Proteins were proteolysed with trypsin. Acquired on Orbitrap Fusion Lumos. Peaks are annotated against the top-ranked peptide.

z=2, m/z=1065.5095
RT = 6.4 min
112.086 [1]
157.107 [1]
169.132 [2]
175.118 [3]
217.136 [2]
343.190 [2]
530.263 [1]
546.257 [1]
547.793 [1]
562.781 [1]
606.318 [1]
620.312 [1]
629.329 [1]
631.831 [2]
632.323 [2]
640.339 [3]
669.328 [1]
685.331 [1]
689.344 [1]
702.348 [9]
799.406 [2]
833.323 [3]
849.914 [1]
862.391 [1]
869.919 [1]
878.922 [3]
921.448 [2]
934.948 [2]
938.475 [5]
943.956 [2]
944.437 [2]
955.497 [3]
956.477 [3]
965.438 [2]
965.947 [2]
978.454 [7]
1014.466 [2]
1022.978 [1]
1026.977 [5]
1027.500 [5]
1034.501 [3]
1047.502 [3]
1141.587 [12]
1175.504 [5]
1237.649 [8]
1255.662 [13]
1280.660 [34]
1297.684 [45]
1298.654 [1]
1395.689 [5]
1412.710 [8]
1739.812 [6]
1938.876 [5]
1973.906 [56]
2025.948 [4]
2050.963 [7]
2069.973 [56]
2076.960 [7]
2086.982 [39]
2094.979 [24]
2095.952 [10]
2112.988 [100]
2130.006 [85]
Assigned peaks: imm R-NH3 at 112.086, y1-H2O at 157.107, y1 at 175.118, a2 at 217.136, y5-H2O at 530.263, y10-NH3++ at 547.793, y11-H2O++ at 640.339, y7-NH3 at 685.331, y7 at 702.348, b7 at 833.323, b15-NH3++ at 862.391, y15-H2O++ at 869.919, y15++ at 878.922, b16++ at 934.948, y9-NH3 at 938.475, y9 at 955.497, b17++ at 978.454, b9 at 1175.504, y11-NH3 at 1280.660, y11 at 1297.684, y12-NH3 at 1395.689, y12 at 1412.710, y15-NH3 at 1739.812, b17-NH3 at 1938.876, p at 2130.006
Best match: LMENTEDWRPRPGTGQSR
Estimated confidence: highly likely, 90%
Modified residues: none
Elemental formula: C88H140N30O30S
Monoisotopic mass: 2129.0072 Da
Precursor error: -1.3 ppm
Intensity explained: 38%
Precursor neutral mass: 2129.004 Da